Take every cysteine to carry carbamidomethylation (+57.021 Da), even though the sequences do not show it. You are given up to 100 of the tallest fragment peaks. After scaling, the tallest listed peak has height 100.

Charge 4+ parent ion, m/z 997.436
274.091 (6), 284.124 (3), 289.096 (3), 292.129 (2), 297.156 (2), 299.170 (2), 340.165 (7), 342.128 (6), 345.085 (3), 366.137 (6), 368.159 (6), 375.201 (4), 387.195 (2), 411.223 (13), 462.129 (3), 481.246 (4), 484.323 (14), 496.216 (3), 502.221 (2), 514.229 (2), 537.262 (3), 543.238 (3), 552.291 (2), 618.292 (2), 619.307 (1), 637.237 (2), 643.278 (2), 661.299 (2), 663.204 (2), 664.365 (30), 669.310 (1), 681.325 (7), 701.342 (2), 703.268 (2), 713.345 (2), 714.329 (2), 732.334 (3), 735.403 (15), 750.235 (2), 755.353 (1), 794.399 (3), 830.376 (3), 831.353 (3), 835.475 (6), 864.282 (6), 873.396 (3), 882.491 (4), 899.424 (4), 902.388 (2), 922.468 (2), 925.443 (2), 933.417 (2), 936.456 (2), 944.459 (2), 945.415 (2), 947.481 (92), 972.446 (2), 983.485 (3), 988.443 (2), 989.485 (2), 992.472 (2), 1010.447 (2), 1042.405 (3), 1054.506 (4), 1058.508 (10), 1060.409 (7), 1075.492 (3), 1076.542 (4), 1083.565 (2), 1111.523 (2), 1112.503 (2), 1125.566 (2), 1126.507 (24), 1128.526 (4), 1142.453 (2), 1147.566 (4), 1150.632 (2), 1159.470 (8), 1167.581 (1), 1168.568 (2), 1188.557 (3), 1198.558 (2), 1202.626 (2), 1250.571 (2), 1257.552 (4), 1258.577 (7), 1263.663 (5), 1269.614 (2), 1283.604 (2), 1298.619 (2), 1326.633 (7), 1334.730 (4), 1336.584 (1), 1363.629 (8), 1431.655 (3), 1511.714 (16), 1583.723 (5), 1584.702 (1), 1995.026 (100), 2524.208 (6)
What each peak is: 411.22 = y_3+, 664.37 = y_6+, 735.40 = y_7+, 947.48 = y_9+, 1363.63 = y_13+, 1583.72 = y_15+, 663.20 = b_6+, 750.24 = b_7+, 864.28 = b_9+, 1060.41 = b_11+, 1159.47 = b_12+, 1058.51 = y_10-NH3+, 1054.51 = y_20-H2O++, 345.09 = b_3-H2O+, 1142.45 = b_12-NH3+, 284.12 = int PDA, 289.10 = int GCA, 297.16 = int AQP, 299.17 = int LQG, 462.13 = int CN[Deamidated]GE
Candidate sequences:
- DSCQGDSGGPVVCN[Deamidated]GELQGIVSWGYGCAQPDAPGVYTK (prob. 0.75)
- DSCQGDSGGPVVCNGELQGIVSWGYGCAQ[Deamidated]PDAPGVYTK (prob. 0.10)
The peaks do not settle the modification site.
Organism: Mus musculus; Precursor neutral mass: 3985.715 Da

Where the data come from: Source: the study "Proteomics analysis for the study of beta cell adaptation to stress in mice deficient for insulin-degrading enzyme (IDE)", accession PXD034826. The sample was taken from Mus musculus. Protease for the digest: trypsin. MS used: timsTOF. Fragment peaks have been charge-reduced to 1+ wherever their charge could be determined.